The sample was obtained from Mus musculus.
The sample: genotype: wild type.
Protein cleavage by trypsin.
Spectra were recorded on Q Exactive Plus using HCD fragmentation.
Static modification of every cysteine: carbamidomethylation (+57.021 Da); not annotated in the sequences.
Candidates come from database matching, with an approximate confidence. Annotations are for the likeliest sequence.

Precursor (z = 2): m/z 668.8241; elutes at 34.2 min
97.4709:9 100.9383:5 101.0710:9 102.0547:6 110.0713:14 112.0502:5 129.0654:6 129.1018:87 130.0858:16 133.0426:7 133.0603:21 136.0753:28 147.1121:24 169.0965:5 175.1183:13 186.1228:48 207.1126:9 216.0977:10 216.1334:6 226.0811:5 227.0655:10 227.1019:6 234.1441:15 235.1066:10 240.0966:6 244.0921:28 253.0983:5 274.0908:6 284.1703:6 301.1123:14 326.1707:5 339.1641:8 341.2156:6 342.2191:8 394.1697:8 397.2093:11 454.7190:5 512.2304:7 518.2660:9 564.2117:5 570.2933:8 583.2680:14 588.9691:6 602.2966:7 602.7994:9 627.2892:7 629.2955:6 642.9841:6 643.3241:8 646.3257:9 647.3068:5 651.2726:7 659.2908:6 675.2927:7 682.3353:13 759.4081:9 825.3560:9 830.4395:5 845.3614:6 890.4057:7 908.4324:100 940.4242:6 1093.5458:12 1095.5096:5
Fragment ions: Q immonium (101.0710); E immonium (102.0547); y1-H2O (129.1018); y1-NH3 (130.0858); Y immonium (136.0753); y1 (147.1121); GK internal (186.1228); a2 (216.0977); y2-H2O (216.1334); b2-H2O (226.0811); b2-NH3 (227.0655); PE internal (227.1019); y2 (234.1441); b2 (244.0921); b3 (301.1123); PEV internal (326.1707); y3 (397.2093); y8++ (454.7190); PEVGE internal (512.2304); y5 (583.2680); y11-H2O++ (602.2966); y11-NH3++ (602.7994); PEVGEY internal (675.2927); y6 (682.3353); y8 (908.4324); b9 (940.4242); y10 (1093.5458)
Suggested sequence: DQGKPEVGEYSK, secure
Molecular formula: C57H89N15O22
Theoretical neutral mass: 1335.6307 Da
Precursor error: +2.2 ppm
Matched intensity: 65%
Bonds covered: 8 of 11
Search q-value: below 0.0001
Protein match: Citron Rho-interacting kinase (Cit, P49025)
Position in protein: 614-625
Taxon: Mus musculus